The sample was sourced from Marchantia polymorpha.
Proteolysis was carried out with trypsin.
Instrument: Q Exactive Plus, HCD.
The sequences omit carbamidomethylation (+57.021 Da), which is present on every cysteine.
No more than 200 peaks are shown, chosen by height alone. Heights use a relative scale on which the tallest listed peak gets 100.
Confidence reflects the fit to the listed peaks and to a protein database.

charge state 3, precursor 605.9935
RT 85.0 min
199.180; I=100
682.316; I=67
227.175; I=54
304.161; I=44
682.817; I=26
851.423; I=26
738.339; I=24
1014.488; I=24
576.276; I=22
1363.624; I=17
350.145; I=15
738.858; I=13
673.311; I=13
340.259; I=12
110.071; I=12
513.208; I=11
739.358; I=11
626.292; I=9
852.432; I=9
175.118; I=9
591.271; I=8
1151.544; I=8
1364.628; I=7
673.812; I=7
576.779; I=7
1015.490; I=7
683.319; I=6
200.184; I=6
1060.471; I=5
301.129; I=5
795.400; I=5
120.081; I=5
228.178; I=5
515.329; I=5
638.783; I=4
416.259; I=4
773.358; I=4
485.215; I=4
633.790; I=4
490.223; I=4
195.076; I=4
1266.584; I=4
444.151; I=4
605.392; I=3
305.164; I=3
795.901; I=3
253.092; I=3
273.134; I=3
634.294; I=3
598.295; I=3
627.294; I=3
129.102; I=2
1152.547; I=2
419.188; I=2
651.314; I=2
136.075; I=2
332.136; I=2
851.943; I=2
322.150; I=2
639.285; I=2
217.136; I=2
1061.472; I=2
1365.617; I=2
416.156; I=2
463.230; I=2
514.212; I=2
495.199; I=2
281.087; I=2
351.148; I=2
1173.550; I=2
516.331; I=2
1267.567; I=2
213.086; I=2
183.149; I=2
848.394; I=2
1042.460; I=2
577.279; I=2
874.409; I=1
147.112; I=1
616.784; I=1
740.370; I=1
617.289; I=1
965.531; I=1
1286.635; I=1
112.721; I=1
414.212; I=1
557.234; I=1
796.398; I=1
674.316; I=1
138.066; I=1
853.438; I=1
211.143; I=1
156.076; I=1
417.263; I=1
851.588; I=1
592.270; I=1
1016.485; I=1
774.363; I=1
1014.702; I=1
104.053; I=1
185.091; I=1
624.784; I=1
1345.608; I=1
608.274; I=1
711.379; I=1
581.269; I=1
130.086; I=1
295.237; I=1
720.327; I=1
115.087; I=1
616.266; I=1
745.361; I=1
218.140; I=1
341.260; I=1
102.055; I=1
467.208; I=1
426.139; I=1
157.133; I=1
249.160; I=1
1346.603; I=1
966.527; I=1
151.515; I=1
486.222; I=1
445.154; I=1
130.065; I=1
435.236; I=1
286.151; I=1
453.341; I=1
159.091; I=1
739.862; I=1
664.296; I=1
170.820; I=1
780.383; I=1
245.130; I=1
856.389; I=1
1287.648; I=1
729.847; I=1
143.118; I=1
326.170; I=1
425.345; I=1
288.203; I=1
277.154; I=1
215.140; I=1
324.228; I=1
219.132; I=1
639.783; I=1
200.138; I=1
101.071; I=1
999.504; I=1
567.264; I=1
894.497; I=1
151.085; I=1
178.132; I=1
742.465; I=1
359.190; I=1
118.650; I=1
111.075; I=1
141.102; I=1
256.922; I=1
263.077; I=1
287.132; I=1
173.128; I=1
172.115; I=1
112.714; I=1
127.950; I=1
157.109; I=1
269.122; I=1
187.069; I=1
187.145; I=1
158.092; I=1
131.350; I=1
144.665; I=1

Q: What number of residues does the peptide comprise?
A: It contains 15 residues.

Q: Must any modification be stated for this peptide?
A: Negative.

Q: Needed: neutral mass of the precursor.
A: First m/z − 1.00728, then × 3: 1814.959 Da.

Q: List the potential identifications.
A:
  IILIPDHYIFTADER | 0.99

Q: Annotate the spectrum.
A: immonium E at 102.055 | immonium H at 110.071 | immonium H 13C at 111.075 | immonium F at 120.081 | immonium Y at 136.075 | y1-H2O at 157.109 | y1-NH3 at 158.092 | y1 at 175.118 | IP-CO internal at 183.149 | PD-CO internal at 185.091 | AD internal at 187.069 | a2 at 199.180 | a2 13C at 200.184 | IP internal at 211.143 | PD internal at 213.086 | b2 at 227.175 | b2 13C at 228.178 | YI-CO internal at 249.160 | DH internal at 253.092 | HY-CO internal at 273.134 | YI internal at 277.154 | y2-H2O at 286.151 | y2-NH3 at 287.132 | HY internal at 301.129 | y2 at 304.161 | y2 13C at 305.164 | LIP internal at 324.228 | IPD internal at 326.170 | b3 at 340.259 | b3 13C at 341.260 | PDH internal at 350.145 | PDH internal 13C at 351.148 | HYI internal at 414.212 | DHY internal at 416.156 | y3 at 419.188 | a4 at 425.345 | b4 at 453.341 | IPDH internal at 463.230 | y4 at 490.223 | PDHY internal at 513.208 | PDHY internal 13C at 514.212 | y9²⁺ at 576.276 | y9²⁺ 13C at 576.779 | y9²⁺ 13C2 at 577.279 | y5 at 591.271 | y5 13C at 592.270 | y10-H2O²⁺ at 624.784 | PDHYI internal at 626.292 | PDHYI internal 13C at 627.294 | y10²⁺ at 633.790 | y10²⁺ 13C at 634.294 | y11-H2O²⁺ at 673.311 | y11-H2O²⁺ 13C at 673.812 | y11-H2O²⁺ 13C2 at 674.316 | y11²⁺ at 682.316 | y11²⁺ 13C at 682.817 | y11²⁺ 13C2 at 683.319 | y6-H2O at 720.327 | y12-H2O²⁺ at 729.847 | y6 at 738.339 | y12²⁺ at 738.858 | y12²⁺ 13C at 739.358 | y12²⁺ 13C2 at 739.862 | PDHYIF internal at 773.358 | PDHYIF internal 13C at 774.363 | y13²⁺ at 795.400 | y13²⁺ 13C at 795.901 | y13²⁺ 13C2 at 796.398 | y7 at 851.423 | y14²⁺ at 851.943 | y7 13C at 852.432 | y7 13C2 at 853.438 | y8 at 1014.488 | y8 13C at 1015.490 | y8 13C2 at 1016.485 | y9 at 1151.544 | y9 13C at 1152.547 | y11-H2O at 1345.608 | y11-H2O 13C at 1346.603 | y11 at 1363.624 | y11 13C at 1364.628

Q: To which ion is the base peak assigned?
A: m/z 199.180: a2, the first 2 residues (II), charge 1+, minus CO.

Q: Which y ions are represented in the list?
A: y1, y2, y3, y4, y5, y6, y7, y8, y9, y10, y11, y12, y13 and y14.

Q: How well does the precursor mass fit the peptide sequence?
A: m/z (calc) = 605.9928; error = +1.1 ppm.

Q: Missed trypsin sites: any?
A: No missed cleavages.